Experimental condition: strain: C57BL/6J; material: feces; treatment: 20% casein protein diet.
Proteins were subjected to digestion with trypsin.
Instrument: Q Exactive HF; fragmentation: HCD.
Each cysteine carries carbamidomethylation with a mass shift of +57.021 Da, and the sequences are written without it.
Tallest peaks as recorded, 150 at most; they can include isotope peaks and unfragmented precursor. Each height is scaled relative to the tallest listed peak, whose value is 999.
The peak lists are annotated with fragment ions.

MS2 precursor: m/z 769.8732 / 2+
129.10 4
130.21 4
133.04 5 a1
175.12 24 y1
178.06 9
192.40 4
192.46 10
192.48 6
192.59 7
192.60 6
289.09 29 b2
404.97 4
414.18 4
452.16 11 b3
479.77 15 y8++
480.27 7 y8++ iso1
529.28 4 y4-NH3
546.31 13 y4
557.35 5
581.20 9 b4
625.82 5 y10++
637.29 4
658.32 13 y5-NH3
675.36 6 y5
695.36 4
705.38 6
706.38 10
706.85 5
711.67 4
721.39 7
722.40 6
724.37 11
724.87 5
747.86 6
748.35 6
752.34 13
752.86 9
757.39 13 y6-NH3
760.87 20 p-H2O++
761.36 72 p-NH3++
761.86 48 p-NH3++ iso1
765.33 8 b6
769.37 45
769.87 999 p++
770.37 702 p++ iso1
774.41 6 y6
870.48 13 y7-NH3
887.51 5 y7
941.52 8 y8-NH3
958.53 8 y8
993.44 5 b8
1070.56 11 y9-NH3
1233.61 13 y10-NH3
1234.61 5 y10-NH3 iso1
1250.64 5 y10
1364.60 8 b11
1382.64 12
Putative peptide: CQYEALVETNRR (very strong)
PTMs: only the fixed ones
Calculated monoisotopic mass: 1537.7307 Da
Precursor mass error: +0.7 ppm
Explained intensity: 91%
Neutral mass: 1537.732 Da